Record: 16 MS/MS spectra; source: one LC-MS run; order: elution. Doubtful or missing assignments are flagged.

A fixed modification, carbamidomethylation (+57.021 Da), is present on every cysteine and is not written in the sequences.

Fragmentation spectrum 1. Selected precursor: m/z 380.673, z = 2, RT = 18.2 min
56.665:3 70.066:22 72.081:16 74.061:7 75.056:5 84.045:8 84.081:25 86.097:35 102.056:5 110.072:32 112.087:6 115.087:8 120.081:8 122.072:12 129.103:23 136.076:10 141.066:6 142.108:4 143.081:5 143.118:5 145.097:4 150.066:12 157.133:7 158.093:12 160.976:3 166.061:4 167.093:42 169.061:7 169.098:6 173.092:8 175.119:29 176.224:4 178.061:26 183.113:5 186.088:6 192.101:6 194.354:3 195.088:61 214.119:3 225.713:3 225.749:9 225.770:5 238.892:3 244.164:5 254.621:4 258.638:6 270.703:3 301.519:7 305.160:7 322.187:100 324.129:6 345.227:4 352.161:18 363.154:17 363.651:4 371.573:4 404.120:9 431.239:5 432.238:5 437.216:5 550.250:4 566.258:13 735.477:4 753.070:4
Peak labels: none made
Best hit: unassigned

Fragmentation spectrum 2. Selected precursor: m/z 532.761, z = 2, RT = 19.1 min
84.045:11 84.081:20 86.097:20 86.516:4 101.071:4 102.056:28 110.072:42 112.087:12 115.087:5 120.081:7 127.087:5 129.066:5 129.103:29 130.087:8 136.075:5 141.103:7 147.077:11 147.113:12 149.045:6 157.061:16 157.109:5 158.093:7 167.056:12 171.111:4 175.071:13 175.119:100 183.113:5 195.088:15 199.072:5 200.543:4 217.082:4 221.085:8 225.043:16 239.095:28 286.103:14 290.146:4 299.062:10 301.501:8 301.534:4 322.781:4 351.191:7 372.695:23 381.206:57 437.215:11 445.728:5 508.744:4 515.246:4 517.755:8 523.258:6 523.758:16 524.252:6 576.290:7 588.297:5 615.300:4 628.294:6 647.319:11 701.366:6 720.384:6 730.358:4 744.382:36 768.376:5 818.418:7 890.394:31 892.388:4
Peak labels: 175.119 [y1 +R]; 290.146 [y2 +D]; 437.215 [y3 +F]; 381.206 [y6++ +PAR]; 445.728 [y7++ +E]; 175.071 [b2 +SS]; 890.394 [b8]; 157.109 [y1-H2O]; 158.093 [y1-NH3]; 576.290 [y4-NH3]; 647.319 [y5-NH3]; 744.382 [y6-NH3]; 372.695 [y6-NH3++]; 157.061 [b2-H2O]; 286.103 [b3-H2O]; 147.077 [a2]; 523.758 [precursor-H2O++]; 524.252 [precursor-NH3++]; 199.072 [internal SE-H2O]; 217.082 [internal SE]; 84.045 [imm. E-H2O]; 102.056 [imm. E]; 112.087 [imm. R-NH3]; 120.081 [imm. F]
Best hit: SSEPARFDR
Conf.: favoured, 80%

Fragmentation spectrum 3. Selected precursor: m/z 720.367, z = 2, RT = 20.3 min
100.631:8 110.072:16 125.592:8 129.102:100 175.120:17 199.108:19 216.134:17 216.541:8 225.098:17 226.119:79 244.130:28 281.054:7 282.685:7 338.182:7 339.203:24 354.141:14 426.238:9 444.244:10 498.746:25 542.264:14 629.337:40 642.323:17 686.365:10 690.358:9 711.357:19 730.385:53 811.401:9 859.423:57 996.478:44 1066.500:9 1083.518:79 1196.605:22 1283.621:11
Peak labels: none made
Best hit: no confident match

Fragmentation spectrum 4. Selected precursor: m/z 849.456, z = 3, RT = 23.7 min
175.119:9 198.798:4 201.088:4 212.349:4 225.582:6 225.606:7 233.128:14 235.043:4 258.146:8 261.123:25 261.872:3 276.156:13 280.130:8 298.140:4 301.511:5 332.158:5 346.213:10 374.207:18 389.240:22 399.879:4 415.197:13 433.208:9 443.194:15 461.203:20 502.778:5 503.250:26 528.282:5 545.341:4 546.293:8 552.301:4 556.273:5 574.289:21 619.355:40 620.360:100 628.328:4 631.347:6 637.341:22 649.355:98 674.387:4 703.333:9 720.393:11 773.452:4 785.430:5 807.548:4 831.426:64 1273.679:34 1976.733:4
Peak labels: none made
Best hit: no peptide assigned

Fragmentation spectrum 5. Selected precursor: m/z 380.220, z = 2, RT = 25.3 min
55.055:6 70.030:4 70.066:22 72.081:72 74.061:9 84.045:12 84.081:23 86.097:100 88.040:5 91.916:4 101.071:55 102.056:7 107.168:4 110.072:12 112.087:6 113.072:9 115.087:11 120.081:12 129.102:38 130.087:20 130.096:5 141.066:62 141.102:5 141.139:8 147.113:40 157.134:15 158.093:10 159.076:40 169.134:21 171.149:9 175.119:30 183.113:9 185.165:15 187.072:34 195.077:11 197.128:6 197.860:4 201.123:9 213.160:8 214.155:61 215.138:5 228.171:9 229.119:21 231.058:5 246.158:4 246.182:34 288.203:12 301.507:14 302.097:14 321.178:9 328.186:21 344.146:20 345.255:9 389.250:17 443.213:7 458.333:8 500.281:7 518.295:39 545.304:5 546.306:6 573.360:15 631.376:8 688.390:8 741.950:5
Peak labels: 147.113 [y1 +K]; 246.182 [y2 +V]; 345.255 [y3 +V]; 458.333 [y4 +L]; 573.360 [y5 +D]; 688.390 [y6 +D]; 187.072 [b2 +AD]; 302.097 [b3 +D]; 129.102 [y1-H2O]; 130.087 [y1-NH3]; 228.171 [y2-H2O]; 159.076 [a2]; 328.186 [internal DLV]; 344.146 [internal DDL]; 443.213 [internal DDLV]; 72.081 [imm. V]; 84.081 [imm. K-NH3]; 86.097 [imm. L/I]; 88.040 [imm. D]
Best hit: ADDLVVK
Conf.: probable, 90%
Molecular formula: C33H58N8O12 | Calculated monoisotopic mass: 758.4174 Da | Bonds covered: 6 of 6 | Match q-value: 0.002

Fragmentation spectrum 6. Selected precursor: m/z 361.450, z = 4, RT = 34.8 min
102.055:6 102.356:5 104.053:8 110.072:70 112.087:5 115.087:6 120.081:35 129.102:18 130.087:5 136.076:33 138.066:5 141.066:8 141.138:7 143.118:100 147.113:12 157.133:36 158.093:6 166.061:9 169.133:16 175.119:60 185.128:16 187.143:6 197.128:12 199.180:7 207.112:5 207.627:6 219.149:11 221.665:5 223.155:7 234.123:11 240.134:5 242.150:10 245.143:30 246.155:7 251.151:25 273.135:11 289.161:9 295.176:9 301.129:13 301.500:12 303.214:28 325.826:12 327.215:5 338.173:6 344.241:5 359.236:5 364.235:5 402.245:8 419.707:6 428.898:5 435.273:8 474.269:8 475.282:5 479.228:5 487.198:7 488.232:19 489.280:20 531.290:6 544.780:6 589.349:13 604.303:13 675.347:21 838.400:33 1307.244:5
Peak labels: 175.119 [y1 +R]; 246.155 [y2 +A]; 489.280 [y4 +KD]; 245.143 [y4++]; 675.347 [y6 +DA]; 338.173 [y6++]; 158.093 [y1-NH3]; 143.118 [a2]; 102.055 [imm. E]; 112.087 [imm. R-NH3]
Best hit: GIIERAAGDAKDAR
Conf.: uncertain, 55%

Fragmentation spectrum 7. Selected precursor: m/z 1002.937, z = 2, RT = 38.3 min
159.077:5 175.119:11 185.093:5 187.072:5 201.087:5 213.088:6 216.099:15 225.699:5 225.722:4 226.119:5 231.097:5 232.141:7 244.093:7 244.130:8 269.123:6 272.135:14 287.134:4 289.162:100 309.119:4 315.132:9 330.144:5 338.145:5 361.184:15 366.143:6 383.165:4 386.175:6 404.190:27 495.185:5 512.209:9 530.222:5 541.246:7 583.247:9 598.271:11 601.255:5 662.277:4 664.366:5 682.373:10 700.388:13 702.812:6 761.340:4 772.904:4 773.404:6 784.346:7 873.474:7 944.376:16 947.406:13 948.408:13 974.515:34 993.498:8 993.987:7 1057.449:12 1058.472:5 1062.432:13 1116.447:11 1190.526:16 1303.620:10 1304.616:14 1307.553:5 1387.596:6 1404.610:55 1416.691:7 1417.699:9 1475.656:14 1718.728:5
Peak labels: none made
Best hit: unassigned

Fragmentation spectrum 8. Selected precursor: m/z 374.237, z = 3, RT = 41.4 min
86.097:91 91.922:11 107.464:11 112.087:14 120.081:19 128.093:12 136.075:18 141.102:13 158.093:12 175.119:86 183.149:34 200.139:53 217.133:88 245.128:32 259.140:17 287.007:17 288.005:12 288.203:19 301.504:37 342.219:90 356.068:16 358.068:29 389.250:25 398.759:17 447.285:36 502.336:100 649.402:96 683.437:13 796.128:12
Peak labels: 175.119 [y1 +R]; 683.437 [y6]; 342.219 [y6++]; 398.759 [y7++ +L]; 447.285 [y8++ +P]; 158.093 [y1-NH3]; 200.139 [a2]; 86.097 [imm. L/I]; 112.087 [imm. R-NH3]
Best hit: NLPLPAALRR
Conf.: favoured, 80%

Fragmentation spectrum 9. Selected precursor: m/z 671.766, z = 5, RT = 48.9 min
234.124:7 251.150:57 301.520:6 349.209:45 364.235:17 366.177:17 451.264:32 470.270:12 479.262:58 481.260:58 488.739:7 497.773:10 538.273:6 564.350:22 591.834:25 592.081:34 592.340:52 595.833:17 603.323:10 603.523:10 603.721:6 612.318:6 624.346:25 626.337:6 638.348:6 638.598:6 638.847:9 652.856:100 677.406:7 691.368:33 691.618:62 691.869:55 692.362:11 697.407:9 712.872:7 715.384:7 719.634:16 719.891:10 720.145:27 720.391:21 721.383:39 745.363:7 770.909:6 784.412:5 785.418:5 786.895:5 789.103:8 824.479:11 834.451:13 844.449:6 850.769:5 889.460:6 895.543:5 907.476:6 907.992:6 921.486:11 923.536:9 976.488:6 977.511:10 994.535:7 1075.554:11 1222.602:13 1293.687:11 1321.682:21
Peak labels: none made
Best hit: unidentified

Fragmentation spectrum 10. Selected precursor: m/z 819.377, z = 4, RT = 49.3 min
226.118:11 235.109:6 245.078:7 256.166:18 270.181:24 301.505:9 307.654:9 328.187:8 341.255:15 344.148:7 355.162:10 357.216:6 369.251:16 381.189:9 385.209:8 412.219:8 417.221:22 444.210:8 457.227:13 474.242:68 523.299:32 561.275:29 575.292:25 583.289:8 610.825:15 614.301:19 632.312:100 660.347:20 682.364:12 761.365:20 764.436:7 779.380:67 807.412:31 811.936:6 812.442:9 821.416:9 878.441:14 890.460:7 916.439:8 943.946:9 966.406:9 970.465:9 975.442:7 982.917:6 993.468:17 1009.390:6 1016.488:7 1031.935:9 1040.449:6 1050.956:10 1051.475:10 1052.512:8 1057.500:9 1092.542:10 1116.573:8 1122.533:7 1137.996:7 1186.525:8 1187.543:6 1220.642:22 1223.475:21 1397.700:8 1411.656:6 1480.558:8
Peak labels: none made
Best hit: no confident match

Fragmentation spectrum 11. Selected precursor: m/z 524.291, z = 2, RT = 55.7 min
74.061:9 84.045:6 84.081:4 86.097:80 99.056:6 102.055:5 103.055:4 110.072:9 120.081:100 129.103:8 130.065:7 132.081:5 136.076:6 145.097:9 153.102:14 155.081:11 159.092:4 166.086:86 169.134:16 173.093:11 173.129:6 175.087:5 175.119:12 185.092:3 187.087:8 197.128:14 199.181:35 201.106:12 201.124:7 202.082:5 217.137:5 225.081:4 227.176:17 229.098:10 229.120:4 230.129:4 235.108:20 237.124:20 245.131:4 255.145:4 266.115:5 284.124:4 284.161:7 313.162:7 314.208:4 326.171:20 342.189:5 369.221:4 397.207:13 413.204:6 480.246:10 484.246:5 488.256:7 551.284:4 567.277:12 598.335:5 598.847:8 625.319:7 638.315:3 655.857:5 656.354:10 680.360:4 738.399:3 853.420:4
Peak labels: none made
Best hit: unknown

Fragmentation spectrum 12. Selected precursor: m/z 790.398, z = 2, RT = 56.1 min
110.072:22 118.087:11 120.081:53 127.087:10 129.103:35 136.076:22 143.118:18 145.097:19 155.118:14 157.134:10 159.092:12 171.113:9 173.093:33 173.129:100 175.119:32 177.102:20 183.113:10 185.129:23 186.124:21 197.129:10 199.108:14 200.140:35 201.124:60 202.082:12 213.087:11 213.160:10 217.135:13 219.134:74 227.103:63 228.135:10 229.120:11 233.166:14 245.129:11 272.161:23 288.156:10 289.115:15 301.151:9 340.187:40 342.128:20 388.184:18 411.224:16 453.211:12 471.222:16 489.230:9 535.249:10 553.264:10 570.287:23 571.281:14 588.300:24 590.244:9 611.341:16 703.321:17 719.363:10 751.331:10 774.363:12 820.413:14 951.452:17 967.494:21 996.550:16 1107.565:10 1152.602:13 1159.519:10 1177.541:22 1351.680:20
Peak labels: none made
Best hit: unknown

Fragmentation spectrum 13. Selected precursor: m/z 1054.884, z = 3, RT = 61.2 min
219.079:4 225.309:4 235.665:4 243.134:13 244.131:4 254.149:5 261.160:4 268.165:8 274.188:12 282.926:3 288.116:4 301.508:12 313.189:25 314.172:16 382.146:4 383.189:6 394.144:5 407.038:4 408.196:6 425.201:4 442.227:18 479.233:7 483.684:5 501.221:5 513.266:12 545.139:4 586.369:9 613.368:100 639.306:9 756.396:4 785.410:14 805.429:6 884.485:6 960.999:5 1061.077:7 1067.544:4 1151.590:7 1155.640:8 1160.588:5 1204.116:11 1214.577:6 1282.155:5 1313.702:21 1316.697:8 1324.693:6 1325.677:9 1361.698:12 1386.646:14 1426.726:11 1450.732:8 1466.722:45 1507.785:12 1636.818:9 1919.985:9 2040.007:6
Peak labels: none made
Best hit: unknown

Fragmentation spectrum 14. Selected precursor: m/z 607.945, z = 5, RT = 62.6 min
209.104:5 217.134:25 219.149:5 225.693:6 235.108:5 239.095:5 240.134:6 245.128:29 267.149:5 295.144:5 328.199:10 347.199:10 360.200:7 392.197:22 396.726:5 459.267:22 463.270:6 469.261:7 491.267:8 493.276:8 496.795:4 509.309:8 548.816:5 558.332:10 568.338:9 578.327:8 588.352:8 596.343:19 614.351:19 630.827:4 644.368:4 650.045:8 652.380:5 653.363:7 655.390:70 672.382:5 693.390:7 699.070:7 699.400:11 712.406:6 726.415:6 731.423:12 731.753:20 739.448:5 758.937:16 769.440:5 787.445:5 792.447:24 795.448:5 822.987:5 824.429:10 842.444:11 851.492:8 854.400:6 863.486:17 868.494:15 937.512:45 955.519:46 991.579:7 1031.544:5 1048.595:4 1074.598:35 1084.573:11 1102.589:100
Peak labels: none made
Best hit: none found

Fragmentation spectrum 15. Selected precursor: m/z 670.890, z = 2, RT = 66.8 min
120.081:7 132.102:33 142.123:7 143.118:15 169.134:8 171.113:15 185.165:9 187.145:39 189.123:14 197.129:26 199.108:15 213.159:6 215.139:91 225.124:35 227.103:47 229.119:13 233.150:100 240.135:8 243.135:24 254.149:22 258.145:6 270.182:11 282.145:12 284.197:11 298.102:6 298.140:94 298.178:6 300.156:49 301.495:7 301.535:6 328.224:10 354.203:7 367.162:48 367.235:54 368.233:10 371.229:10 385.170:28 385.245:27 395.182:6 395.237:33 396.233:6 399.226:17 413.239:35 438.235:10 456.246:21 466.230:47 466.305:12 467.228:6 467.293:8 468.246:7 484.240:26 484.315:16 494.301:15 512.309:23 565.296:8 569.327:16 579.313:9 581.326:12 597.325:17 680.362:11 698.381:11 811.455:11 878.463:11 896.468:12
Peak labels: none made
Best hit: unknown

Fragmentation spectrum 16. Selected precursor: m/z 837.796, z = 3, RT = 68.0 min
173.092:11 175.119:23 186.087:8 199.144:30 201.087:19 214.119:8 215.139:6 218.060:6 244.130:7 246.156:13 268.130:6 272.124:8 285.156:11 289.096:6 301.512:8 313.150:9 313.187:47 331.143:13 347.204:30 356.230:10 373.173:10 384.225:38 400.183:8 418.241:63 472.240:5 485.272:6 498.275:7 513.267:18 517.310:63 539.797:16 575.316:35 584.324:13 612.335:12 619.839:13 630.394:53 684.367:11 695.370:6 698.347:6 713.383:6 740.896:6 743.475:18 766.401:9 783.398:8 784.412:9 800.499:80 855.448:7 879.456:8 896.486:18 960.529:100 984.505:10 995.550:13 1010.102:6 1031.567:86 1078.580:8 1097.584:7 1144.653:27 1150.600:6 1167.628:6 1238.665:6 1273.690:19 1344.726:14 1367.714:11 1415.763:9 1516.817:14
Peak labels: none made
Best hit: unidentified

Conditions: The biological material was derived from Streptomyces peucetius subsp. caesius. The digesting enzyme was trypsin. Acquisition: HCD on Q Exactive HF.